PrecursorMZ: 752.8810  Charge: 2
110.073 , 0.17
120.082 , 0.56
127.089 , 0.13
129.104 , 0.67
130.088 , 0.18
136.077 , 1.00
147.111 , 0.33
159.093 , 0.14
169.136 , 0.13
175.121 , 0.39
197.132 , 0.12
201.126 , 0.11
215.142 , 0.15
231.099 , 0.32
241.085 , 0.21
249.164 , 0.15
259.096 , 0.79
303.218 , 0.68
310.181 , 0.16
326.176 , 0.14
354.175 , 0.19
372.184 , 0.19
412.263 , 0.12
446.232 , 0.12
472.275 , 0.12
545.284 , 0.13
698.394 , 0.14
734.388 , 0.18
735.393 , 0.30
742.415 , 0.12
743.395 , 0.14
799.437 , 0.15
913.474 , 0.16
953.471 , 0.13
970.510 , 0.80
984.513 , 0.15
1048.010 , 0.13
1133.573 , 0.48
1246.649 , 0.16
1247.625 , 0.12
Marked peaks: 147.111: y1 +K, 310.181: y2 +Y, 698.394: y5 +FQL, 799.437: y6 +T, 913.474: y7 +N, 970.510: y8 +G, 1133.573: y9 +Y, 1246.649: y10 +L, 259.096: b2 +EE, 372.184: b3 +L, 129.104: y1-H2O, 130.088: y1-NH3, 953.471: y8-NH3, 241.085: b2-H2O, 354.175: b3-H2O, 231.099: a2, 120.082: Imm-F, 136.077: Imm-Y
Plausible peptides:
#1 EELYGNTFQLYK (0.99)
Molecular formula: C70H101N15O22 | Precursor error: +15.2 ppm | Share of listed intensity explained: 63% | Backbone bonds with an ion: 8 of 11 | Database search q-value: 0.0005 | Residues whose order the peaks leave open: F8-L10

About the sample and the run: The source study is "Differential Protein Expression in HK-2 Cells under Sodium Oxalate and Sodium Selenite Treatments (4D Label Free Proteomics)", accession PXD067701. The sample was obtained from Homo sapiens. Conditions of this sample: strain: HK-2; material: cells. The sample was digested using trypsin. Spectra were acquired by HCD fragmentation; the instrument was Q Exactive.